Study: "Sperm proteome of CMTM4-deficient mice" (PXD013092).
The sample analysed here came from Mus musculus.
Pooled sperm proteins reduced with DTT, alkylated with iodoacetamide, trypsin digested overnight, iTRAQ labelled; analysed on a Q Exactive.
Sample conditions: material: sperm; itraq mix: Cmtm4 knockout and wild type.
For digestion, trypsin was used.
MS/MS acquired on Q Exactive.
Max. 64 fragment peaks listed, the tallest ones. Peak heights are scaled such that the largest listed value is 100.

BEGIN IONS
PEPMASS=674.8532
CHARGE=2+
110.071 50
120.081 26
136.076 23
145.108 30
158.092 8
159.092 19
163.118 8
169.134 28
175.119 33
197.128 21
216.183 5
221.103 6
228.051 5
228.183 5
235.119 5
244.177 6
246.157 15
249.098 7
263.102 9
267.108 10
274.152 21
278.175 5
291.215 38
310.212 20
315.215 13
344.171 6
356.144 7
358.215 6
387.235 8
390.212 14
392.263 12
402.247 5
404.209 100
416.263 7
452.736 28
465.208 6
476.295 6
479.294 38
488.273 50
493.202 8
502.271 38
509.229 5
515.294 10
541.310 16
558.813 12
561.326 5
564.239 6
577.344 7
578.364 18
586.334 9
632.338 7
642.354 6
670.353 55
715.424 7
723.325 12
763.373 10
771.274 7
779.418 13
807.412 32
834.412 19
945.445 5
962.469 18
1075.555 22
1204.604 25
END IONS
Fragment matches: y(1) +R at 175.119 | y(3) +QL at 416.263 | y(5) +SE at 632.338 | y(6) +M at 763.373 | y(7) +A at 834.412 | y(8) +Q at 962.469 | y(9) +L at 1075.555 | b(1) +[iTRAQ4plex]-E at 274.152 | b(2) +L at 387.235 | b(3) +Q at 515.294 | b(4) +A at 586.334 | y(1)-NH3 at 158.092 | y(8)-NH3 at 945.445 | a(1) at 246.157 | cleaved tag at 145.108
Interpretation: [iTRAQ4plex]-ELQAMSEQLR
Confidence: firm
Backbone bonds with an ion: 7 of 9
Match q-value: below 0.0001
Organism: Mus musculus
Order taken from the database: S6-E7, Q8-L9